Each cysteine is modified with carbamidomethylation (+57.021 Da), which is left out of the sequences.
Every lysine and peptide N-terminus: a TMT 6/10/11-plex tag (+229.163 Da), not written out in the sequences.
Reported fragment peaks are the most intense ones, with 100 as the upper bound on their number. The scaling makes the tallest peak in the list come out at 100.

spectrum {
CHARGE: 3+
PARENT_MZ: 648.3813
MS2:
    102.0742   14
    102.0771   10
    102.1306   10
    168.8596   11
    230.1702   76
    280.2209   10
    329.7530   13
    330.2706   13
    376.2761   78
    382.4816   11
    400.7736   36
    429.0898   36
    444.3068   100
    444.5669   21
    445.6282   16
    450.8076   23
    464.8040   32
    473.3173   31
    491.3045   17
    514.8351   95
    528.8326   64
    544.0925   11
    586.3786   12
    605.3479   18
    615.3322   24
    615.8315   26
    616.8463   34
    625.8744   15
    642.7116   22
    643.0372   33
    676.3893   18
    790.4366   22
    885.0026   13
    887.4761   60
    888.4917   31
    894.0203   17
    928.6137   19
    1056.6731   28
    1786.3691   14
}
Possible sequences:
- KVNQQPNANDK: very high
Modifications: only the fixed ones | Molecular formula: C75[13C]12H146N21[15N]3O25 | Calculated mass: 1942.1205 Da | Share of listed intensity explained: 45% | Bonds covered: 8 of 10 | Protein: Ubiquitin carboxyl-terminal hydrolase (Usp14, Q5U2N2) | Taxon: Rattus norvegicus | Measured neutral mass: 1942.122 Da | Order not fixed by the main ion series: K1-N3
Peak annotations: 376.2761: y(1); 491.3045: y(2); 605.3479: y(3); 676.3893: y(4); 790.4366: y(5); 887.4761: y(6); 400.7736: b(3)²⁺; 928.6137: b(4); 464.8040: b(4)²⁺; 1056.6731: b(5); 528.8326: b(5)²⁺; 625.8744: b(7)-NH3²⁺; 642.7116: precursor-NH3³⁺; 230.1702: intact tag

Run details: Species sampled: Rattus norvegicus. The sample: strain: INS-1E; material: cell lysate; medium: Krebs-Ringer bicarbonate HEPES buffer; multiplexed conditions: high glucose 16.7 mM and low glucose 2.5 mM at 5, 30 and 60 min. Digestion was done with trypsin. For these measurements the instrument was LTQ Orbitrap Elite.